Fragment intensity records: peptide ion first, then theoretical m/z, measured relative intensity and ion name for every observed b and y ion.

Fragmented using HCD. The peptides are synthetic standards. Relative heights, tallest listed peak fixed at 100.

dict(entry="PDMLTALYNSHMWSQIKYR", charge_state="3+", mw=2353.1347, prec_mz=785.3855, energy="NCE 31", peaks=[(175.1190,17,"y1"),(213.0870,100,"b2"),(338.1823,11,"y2"),(344.1275,80,"b3"),(457.2115,16,"b4"),(466.2773,11,"y3"),(556.2895,1,"y8++"),(558.2592,6,"b5"),(579.3613,7,"y4"),(622.2924,3,"b11++"),(624.8190,8,"y9++"),(629.2963,6,"b6"),(668.3350,7,"y10++"),(707.4199,5,"y5"),(725.3564,15,"y11++"),(742.3804,4,"b7"),(794.4519,22,"y6"),(806.8881,33,"y12++"),(863.4301,31,"y13++"),(898.9487,42,"y14++"),(949.4725,87,"y15++"),(980.5312,31,"y7"),(1006.0145,28,"y16++"),(1071.5348,25,"y17++"),(1111.5717,21,"y8"),(1129.0482,23,"y18++"),(1248.6306,8,"y9"),(1335.6626,7,"y10"),(1449.7056,7,"y11"),(1612.7689,4,"y12")])

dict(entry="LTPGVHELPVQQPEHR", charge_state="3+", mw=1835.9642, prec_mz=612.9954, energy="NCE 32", peaks=[(175.1190,16,"y1"),(215.1390,30,"b2"),(269.6403,18,"y4++"),(303.1739,2,"b6++"),(312.1779,28,"y2"),(397.6988,4,"y6++"),(441.2205,5,"y3"),(472.7636,2,"b9++"),(495.7594,16,"y8++"),(538.2732,100,"y4"),(552.3015,3,"y9++"),(605.3406,8,"b6"),(666.3318,32,"y5"),(685.3522,13,"y11++"),(734.3832,6,"b7"),(734.8864,2,"y12++"),(763.4041,4,"b14++"),(794.3904,29,"y6"),(811.9235,58,"y14++"),(847.4672,6,"b8"),(862.4474,3,"y15++"),(893.4588,4,"y7"),(990.5115,37,"y8"),(1043.5884,3,"b10"),(1103.5956,9,"y9"),(1171.6470,2,"b11"),(1232.6382,6,"y10"),(1369.6971,1,"y11")])

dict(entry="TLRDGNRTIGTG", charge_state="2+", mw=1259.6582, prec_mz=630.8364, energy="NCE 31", peaks=[(215.1390,25,"b2"),(371.2401,25,"b3"),(407.2199,50,"b7++"),(486.2671,75,"b4"),(523.7705,25,"y10++"),(775.4057,100,"y8"),(890.4326,75,"y9")])

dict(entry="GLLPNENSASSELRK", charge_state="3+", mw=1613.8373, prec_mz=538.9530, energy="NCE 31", peaks=[(147.1128,2,"y1"),(171.1128,15,"b2"),(284.1969,6,"b3"),(303.2139,2,"y2"),(316.6899,2,"y5++"),(360.2060,2,"y6++"),(416.2980,7,"y3"),(496.2620,1,"y9++"),(545.3406,2,"y4"),(560.7833,4,"y10++"),(617.8047,13,"y11++"),(632.3726,7,"y5"),(666.3311,100,"y12++"),(719.4046,13,"y6"),(722.8732,10,"y13++"),(790.4418,8,"y7"),(877.4738,8,"y8"),(991.5167,9,"y9"),(1120.5593,7,"y10"),(1234.6022,4,"y11")])

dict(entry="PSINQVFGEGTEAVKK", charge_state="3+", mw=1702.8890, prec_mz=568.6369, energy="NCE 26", peaks=[(147.1128,14,"y1"),(185.0921,20,"b2"),(275.2078,14,"y2"),(298.1761,7,"b3"),(338.2054,3,"y6++"),(366.7162,21,"y7++"),(374.2762,5,"y3"),(412.2191,12,"b4"),(431.2375,14,"y8++"),(445.3133,15,"y4"),(459.7482,35,"y9++"),(533.2824,52,"y10++"),(540.2776,93,"b5"),(574.3559,14,"y5"),(582.8166,10,"y11++"),(639.3461,84,"b6"),(646.8459,6,"y12++"),(675.4036,14,"y6"),(703.8674,39,"y13++"),(732.4250,59,"y7"),(760.4094,40,"y14++"),(786.4145,17,"b7"),(803.9254,62,"y15++"),(843.4359,14,"b8"),(861.4677,20,"y8"),(918.4891,100,"y9"),(972.4785,5,"b9"),(1029.5000,2,"b10"),(1065.5575,76,"y10"),(1164.6259,2,"y11"),(1330.6273,2,"b13"),(1429.6958,2,"b14")])

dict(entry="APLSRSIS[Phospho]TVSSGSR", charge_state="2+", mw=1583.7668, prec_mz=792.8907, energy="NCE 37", peaks=[(169.0972,50,"b2"),(175.1190,100,"y1"),(282.1812,26,"b3"),(369.2133,18,"b4"),(406.2045,24,"y4"),(493.2365,40,"y5"),(525.3143,37,"b5"),(592.3049,10,"y6"),(612.3464,20,"b6"),(693.3526,51,"y7"),(725.4304,21,"b7")])

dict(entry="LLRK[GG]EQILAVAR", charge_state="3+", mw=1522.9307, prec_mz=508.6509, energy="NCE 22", peaks=[(175.1190,2,"y1"),(227.1754,6,"b2"),(246.1561,4,"y2"),(265.1765,5,"y5++"),(313.2108,1,"b4++"),(321.7185,3,"y6++"),(345.2245,20,"y3"),(377.7321,14,"b5++"),(383.2765,1,"b3"),(385.7478,3,"y7++"),(416.2616,74,"y4"),(441.7614,44,"b6++"),(498.3035,97,"b7++"),(529.3456,100,"y5"),(554.8455,60,"b8++"),(571.3380,2,"y9++"),(590.3641,18,"b9++"),(625.4144,2,"b4"),(639.8983,4,"b10++"),(642.4297,26,"y6"),(649.3886,20,"y10++"),(705.9306,10,"y11++"),(754.4570,7,"b5"),(770.4883,10,"y7"),(882.5156,12,"b6"),(899.5309,1,"y8"),(995.5997,6,"b7")])

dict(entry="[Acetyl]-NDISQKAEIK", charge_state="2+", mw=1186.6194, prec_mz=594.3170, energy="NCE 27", peaks=[(147.1128,38,"y1"),(260.1969,73,"y2"),(272.0877,43,"b2"),(385.1718,32,"b3"),(389.2395,8,"y3"),(402.2347,13,"y7++"),(458.7767,38,"y8++"),(460.2766,15,"y4"),(472.2038,6,"b4"),(516.2902,44,"y9++"),(588.3715,15,"y5"),(716.4301,10,"y6"),(799.3945,8,"b7"),(803.4622,100,"y7"),(916.5462,9,"y8"),(928.4371,55,"b8"),(1031.5731,8,"y9"),(1041.5211,15,"b9")])

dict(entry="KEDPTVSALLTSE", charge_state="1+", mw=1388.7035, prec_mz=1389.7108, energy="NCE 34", peaks=[(258.1448,8,"b2"),(373.1718,45,"b3"),(562.3083,6,"y5"),(571.2722,37,"b5"),(670.3406,92,"b6"),(757.3727,36,"b7"),(828.4098,63,"b8"),(941.4938,100,"b9"),(1017.5463,21,"y10"),(1054.5779,70,"b10"),(1155.6256,26,"b11"),(1242.6576,8,"b12")])